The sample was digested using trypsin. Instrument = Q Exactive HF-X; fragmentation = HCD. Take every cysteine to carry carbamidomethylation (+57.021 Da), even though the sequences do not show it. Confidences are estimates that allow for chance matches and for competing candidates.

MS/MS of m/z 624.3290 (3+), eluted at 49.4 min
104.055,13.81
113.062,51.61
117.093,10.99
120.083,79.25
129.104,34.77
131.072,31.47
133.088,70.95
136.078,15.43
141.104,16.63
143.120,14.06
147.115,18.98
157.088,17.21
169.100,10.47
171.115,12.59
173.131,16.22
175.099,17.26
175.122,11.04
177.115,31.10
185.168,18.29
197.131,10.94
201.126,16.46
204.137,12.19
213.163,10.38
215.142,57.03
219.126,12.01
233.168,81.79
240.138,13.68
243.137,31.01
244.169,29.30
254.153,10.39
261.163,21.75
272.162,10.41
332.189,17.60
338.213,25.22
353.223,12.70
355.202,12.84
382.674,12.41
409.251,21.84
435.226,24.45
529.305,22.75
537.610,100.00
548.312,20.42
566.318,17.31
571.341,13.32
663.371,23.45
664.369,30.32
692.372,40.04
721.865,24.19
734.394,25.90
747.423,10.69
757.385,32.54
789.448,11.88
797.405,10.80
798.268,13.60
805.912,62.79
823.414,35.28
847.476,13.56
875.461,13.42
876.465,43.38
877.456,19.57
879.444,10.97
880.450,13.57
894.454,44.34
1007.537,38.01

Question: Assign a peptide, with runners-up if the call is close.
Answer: {"LFPADNQTHLWLSGSGK": "very high"}

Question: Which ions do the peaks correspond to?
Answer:
mz,ion
147.115,y1
204.137,y2
435.226,y5
548.312,y6
734.394,y7
847.476,y8
721.865,y13++
757.385,y14++
805.912,y15++
537.610,y15+++
879.444,y16++
261.163,b2
129.104,y1-H2O
797.405,y15-NH3++
233.168,a2
120.083,imm F